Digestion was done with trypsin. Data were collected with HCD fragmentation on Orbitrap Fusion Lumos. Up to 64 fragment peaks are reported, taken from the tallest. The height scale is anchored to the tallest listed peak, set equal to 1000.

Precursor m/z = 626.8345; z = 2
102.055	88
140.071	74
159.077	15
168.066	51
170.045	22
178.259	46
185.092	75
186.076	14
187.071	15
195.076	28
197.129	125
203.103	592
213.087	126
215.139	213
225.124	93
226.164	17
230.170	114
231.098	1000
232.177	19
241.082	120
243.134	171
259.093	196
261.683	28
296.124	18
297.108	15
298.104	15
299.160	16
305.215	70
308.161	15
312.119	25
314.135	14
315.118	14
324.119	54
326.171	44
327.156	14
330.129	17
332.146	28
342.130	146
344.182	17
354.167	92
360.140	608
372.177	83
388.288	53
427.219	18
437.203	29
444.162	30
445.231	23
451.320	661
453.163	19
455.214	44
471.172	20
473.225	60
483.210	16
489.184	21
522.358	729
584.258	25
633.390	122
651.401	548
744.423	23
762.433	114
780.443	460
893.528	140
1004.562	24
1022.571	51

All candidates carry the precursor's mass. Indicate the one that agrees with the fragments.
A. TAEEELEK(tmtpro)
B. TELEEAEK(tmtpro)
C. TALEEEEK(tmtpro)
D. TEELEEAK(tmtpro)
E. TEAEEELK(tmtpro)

D
Matching the b and y ions to the spectrum gives 1 for A, 7 for B, 1 for C, 9 for D and 3 for E.

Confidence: 99%
Fragment annotation: 102.06 = immonium E | 203.10 = a2 | 213.09 = b2-18 | 215.14 = internal EL-28 | 225.12 = internal EL-18 | 231.10 = b2 | 241.08 = internal EE-18 | 243.13 = internal EL | 259.09 = internal EE | 305.22 = tag ion | 312.12 = internal EEA-18 | 330.13 = internal EEA | 332.15 = a3 | 342.13 = b3-18 | 354.17 = internal EEL-18 | 360.14 = b3 | 372.18 = internal EEL | 445.23 = a4 | 451.32 = y1 | 455.21 = b4-18 | 473.23 = b4 | 522.36 = y2 | 584.26 = b5-18 | 633.39 = y3-18 | 651.40 = y3 | 762.43 = y4-18 | 780.44 = y4 | 893.53 = y5 | 1004.56 = y6-18 | 1022.57 = y6